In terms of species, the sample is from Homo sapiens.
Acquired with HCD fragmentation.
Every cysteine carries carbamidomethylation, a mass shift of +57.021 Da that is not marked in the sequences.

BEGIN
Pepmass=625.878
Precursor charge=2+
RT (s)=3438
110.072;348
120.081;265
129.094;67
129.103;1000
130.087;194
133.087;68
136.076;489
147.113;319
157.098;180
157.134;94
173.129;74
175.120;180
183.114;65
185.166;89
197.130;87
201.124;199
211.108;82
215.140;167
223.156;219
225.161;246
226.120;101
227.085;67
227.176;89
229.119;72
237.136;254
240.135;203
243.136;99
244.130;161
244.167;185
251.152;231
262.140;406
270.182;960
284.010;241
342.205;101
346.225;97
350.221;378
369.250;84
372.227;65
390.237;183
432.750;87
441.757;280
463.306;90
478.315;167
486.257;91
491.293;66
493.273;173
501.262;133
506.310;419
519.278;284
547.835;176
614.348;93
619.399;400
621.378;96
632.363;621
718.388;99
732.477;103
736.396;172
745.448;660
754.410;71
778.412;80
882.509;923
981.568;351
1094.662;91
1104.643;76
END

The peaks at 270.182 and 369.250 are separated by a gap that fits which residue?
The step is 99.068; valine (V) has residue mass 99.068 and matches it.

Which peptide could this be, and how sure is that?
1. GVIVHIIEKDK [near certain, 99%]

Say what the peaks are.
110.072 immonium H, 129.103 a2, 130.087 y1-NH3, 147.113 y1, 157.098 b2, 215.140 int. IE-CO, 223.156 int. HI-CO, 227.176 int. II, 237.136 int. VH, 243.136 int. IE, 244.130 y2-H2O, 251.152 int. HI, 262.140 y2, 270.182 b3, 350.221 int. IVH, 369.250 b4, 372.227 y3-H2O, 390.237 y3, 432.750 y7-H2O++, 441.757 y7++, 463.306 int. IVHI, 478.315 a5, 486.257 int. IEKD, 491.293 y8++, 506.310 b5, 519.278 y4, 547.835 y9++, 614.348 y5-H2O, 619.399 b6, 632.363 y5, 732.477 b7, 745.448 y6, 882.509 y7, 981.568 y8, 1094.662 y9, 1104.643 b10